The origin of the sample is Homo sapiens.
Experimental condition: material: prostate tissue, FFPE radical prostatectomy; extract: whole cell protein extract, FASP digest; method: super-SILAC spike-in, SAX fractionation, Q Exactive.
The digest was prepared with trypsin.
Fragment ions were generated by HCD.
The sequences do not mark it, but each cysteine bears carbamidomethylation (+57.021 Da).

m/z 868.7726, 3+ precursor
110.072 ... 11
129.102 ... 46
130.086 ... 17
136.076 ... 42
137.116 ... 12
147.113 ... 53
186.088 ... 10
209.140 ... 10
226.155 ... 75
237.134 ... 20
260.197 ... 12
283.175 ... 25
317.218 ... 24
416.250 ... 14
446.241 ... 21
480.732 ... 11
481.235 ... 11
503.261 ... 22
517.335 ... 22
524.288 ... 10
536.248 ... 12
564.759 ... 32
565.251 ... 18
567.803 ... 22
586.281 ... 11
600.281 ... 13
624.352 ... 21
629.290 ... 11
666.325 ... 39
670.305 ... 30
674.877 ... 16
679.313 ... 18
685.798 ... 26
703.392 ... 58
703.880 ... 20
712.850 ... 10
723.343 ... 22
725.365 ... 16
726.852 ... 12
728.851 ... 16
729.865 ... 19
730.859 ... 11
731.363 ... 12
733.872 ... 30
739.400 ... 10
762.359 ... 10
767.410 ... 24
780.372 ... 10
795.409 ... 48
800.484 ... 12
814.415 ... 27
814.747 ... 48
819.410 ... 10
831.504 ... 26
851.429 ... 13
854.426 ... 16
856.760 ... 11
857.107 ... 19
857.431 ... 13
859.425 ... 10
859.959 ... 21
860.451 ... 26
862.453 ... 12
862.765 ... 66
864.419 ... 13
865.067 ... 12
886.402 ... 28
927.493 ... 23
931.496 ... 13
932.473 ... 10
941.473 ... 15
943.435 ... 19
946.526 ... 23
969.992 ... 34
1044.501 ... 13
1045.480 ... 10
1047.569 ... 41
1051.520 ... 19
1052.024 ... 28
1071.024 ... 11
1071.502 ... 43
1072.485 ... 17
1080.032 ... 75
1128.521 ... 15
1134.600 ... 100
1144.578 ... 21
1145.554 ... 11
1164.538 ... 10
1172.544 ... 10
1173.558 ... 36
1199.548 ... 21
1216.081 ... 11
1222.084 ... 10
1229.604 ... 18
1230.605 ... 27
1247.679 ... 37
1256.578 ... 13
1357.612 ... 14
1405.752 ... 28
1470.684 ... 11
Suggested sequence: YGPKGYGYGQGAGTLSTDKGESLGIK
Est. probability: 99%
Next best: n/a
Formula: C115H178N30O39
Monoisotopic mass: 2603.2867 Da
Precursor error: +3.5 ppm
Intensity explained: 71%
Backbone bonds with an ion: 22 of 25
Species: Homo sapiens
Fragment matches: 129.102 y1-H2O, 130.086 y1-NH3, 136.076 immonium Y, 147.113 y1, 186.088 int GQ, 226.155 int PK, 260.197 y2, 283.175 int GPK, 317.218 y3, 416.250 y8^2, 446.241 b4, 503.261 b5, 517.335 y5, 524.288 y10^2, 536.248 b10^2, 564.759 b11^2, 567.803 y11^2, 600.281 b12^2, 624.352 y12^2, 666.325 b6, 670.305 b14-H2O^2, 674.877 y13^2, 679.313 b14^2, 703.392 y7, 723.343 b7, 726.852 b15-H2O^2, 767.410 y16^2, 795.409 y24^3, 814.415 y25^3, 814.747 y25^3 isotope, 831.504 y8, 851.429 y18-NH3^2, 859.959 y18^2, 862.765 p-H2O^3, 886.402 b8, 932.473 y19-H2O^2, 941.473 y19^2, 943.435 b9, 946.526 y9, 969.992 y20^2, 1044.501 b21^2, 1047.569 y10, 1051.520 y21^2, 1052.024 y21^2 isotope, 1071.024 y22-H2O^2, 1071.502 b10, 1080.032 y22^2, 1128.521 b11, 1134.600 y11, 1164.538 b24-NH3^2, 1199.548 b12, 1229.604 b25^2, 1247.679 y12, 1256.578 b13, 1357.612 b14, 1405.752 y14, 1470.684 b15